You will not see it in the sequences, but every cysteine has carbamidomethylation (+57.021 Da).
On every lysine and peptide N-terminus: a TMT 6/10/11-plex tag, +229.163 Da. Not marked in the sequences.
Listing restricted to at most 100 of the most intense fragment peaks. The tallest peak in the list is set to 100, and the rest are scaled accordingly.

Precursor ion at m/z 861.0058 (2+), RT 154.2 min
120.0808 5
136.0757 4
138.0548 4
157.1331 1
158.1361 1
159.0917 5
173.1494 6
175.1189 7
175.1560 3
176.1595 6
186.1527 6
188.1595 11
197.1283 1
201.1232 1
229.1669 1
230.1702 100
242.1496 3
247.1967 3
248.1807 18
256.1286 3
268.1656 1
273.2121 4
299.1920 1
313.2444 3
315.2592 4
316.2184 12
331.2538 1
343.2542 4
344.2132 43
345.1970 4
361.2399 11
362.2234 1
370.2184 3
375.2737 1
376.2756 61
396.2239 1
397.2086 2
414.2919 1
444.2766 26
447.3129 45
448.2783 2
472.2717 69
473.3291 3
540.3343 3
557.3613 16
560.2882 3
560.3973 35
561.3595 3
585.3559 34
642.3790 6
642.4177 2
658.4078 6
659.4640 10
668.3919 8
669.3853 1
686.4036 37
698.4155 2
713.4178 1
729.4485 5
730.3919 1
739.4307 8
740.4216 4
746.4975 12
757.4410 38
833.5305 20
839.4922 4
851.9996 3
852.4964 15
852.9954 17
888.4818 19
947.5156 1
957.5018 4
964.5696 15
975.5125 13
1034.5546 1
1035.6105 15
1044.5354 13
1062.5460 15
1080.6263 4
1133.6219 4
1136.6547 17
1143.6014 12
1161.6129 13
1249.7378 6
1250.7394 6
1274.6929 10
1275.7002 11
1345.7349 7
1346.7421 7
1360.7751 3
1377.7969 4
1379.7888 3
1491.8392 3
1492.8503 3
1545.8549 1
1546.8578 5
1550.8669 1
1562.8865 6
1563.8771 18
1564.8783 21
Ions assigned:
  230.1702 cleaved tag
  472.2717 b2
  376.2756 y1
  447.3129 y2
  344.2132 b1
  757.4410 b5
  686.4036 b4
  560.3973 y3
  585.3559 b3
  444.2766 a2
  833.5305 y6
  888.4818 b6
  852.9954 precursor-NH3 2+ isotope
  1136.6547 y9
  557.3613 a3
  1035.6105 y8
  852.4964 precursor-NH3 2+
  964.5696 y7
  1062.5460 b8
  975.5125 b7
  1044.5354 b8-H2O
  1161.6129 b9
  316.2184 a1
  1143.6014 b9-H2O
  746.4975 y5
  1275.7002 b10 isotope
  659.4640 y4
  1274.6929 b10
  739.4307 b5-H2O
  668.3919 b4-H2O
  1346.7421 b11 isotope
  1345.7349 b11
  1250.7394 y10 isotope
  658.4078 a4
  1249.7378 y10
  729.4485 a5
  1377.7969 y11
  957.5018 b7-H2O
  1133.6219 a9
  851.9996 precursor-H2O 2+
  1360.7751 y11-NH3
  242.1496 int QL
  947.5156 a7
  1034.5546 a8
Matches:
1. NQLTAMSSVLAK | 0.99
PTMs: only the fixed ones
Mass error: +0.7 ppm
Share of listed intensity explained: 78%
Bonds covered: 11 of 11
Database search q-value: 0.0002
From protein: Eukaryotic translation initiation factor 3 subunit A (EIF3A, Q14152)
Observed mass: 1719.997 Da
Residues the ladder does not order: none

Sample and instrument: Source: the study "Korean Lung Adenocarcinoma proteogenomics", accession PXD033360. The sample is from Homo sapiens. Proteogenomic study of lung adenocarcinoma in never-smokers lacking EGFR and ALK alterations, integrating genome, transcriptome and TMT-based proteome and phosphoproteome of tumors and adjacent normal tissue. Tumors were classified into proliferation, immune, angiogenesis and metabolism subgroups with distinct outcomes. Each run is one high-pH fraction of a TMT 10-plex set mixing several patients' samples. Sample conditions: material: lung tissue; clinical group: never-smoker lung adenocarcinoma without EGFR or ALK alteration; extract: tryptic peptides, high-pH reversed-phase fraction, global proteome; fraction: 21. Protease: trypsin. Mass spectrometer Q Exactive, fragmentation HCD.